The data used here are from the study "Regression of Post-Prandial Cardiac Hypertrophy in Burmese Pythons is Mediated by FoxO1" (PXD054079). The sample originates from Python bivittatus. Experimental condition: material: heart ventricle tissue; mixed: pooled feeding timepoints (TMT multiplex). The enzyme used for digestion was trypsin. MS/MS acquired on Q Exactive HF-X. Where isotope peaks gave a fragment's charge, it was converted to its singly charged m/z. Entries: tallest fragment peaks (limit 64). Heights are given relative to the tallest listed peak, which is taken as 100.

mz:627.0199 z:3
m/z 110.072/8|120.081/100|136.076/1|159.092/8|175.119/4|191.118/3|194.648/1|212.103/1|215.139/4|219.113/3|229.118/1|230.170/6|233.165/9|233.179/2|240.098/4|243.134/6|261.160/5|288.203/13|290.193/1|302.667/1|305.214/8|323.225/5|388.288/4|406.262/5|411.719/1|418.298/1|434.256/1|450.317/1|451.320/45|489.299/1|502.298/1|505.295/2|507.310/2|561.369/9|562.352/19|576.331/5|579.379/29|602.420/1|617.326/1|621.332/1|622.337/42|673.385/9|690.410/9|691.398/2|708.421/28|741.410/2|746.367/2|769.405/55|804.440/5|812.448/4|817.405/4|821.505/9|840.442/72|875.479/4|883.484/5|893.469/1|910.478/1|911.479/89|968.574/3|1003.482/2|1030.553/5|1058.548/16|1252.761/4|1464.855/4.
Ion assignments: 451.320 is y1 +K(+304.21); 579.379 is y2 +Q; 290.193 is y2^2; 708.421 is y3 +E; 821.505 is y4 +L; 968.574 is y5 +F; 406.262 is b1 +(+304.21)-T; 507.310 is b2 +T; 622.337 is b3 +D; 769.405 is b4 +F; 840.442 is b5 +A; 911.479 is b6 +A; 1058.548 is b7 +F; 561.369 is y2-H2O; 562.352 is y2-NH3; 690.410 is y3-H2O; 691.398 is y3-NH3; 489.299 is b2-H2O; 893.469 is b6-H2O; 741.410 is a4; 812.448 is a5; 883.484 is a6; 1030.553 is a7; 191.118 is FA-CO internal; 215.139 is LE-CO internal; 219.113 is FA internal; 233.165 is FL-CO internal; 243.134 is LE internal; 261.160 is FL internal; 120.081 is immonium F; 305.214 is whole tag
Proposed peptide: (+304.21)-TTDFAAFLEQK(+304.21)
Est. probability: 99%
Alternative assignments: nothing close
Modified residues: a TMTpro tag on the N-terminus and a TMTpro tag on K11; Molecular formula: C74[13C]14H137N15[15N]4O25; Calculated mass: 1878.0384 Da; Error: -0.3 ppm; Share of listed intensity explained: 84%; Cleavages seen: 10 of 10; Protein match: Integrin beta-1-binding protein 2 (ITGB1BP2, A0A9F2NQH6); Position in protein: 197-207; Species: Python bivittatus; Observed mass: 1878.038 Da; Residues whose order the peaks leave open: none